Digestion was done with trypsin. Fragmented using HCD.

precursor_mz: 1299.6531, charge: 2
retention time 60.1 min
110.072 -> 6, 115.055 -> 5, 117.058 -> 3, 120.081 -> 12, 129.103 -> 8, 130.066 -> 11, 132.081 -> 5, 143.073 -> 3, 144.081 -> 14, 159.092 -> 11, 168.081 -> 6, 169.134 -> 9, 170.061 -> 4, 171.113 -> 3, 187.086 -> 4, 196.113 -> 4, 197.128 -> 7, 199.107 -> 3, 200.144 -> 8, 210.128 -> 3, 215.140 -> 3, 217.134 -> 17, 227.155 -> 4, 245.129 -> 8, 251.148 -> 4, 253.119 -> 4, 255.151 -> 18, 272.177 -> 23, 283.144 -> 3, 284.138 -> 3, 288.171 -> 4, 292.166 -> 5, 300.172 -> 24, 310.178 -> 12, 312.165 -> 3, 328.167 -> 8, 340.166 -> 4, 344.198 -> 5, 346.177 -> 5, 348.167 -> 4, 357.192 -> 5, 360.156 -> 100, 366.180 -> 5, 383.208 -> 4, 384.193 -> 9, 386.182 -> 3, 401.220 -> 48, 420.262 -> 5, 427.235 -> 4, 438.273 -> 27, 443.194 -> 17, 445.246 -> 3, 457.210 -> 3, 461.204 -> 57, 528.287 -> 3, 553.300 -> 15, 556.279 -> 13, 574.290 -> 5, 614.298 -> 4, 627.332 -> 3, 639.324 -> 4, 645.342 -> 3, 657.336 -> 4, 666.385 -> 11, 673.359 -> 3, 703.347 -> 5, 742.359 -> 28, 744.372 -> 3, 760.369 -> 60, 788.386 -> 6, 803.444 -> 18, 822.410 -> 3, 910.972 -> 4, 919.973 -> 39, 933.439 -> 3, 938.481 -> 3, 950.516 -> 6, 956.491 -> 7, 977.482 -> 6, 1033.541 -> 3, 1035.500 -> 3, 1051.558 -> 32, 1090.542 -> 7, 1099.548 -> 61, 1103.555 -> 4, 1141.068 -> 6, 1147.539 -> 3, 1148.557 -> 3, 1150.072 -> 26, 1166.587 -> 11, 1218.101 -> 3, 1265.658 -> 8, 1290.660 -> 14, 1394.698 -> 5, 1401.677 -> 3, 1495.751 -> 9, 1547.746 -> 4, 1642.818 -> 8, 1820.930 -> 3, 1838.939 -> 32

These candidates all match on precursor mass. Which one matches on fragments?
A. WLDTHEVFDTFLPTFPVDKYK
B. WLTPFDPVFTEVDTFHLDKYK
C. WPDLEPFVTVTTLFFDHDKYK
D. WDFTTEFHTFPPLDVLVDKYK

Best fit: B
Looking at matched b and y ions, we get 5 for A, 24 for B, 5 for C and 3 for D.

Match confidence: 0.99
Annotated peaks:
360.156 int(PFD)
1099.548 y18^2
760.369 b6
461.204 int(TPFD)
401.220 b3
919.973 y15^2
1838.939 y15
1051.558 y8
742.359 b6-18
438.273 y3
1150.072 y19^2
300.172 b2
272.177 a2
803.444 y6
217.134 int(PF-28)
553.300 y4
1290.660 prec-18^2
556.279 int(PFDPV)
120.081 F immonium
310.178 y2
666.385 y5
1166.587 y9
159.092 W immonium
169.134 int(PV-28)
1495.751 y12
245.129 int(PF)
129.103 y1-18
1265.658 y10
328.167 int(TPF-18)
1642.818 y13
1090.542 y18-18^2
197.128 int(PV)
956.491 b8
110.072 H immonium
1141.068 y19-18^2
977.482 y16^2
950.516 y7
703.347 int(PFDPVF)
292.166 y2-18
420.262 y3-18
574.290 int(PVFTE)
1394.698 y11
344.198 int(PVF)
346.177 int(TPF)
366.180 int(HLD)
910.972 y15-18^2
383.208 b3-18
1547.746 b13
1103.555 b9
457.210 int(PFDP)
199.107 int(TP)
645.342 b5
171.113 int(TP-28)
673.359 int(PVFTEV)
1820.930 y15-18
445.246 int(PVFT)
627.332 b5-18
215.140 int(LT)
938.481 b8-18
1033.541 y8-18
386.182 int(TFH)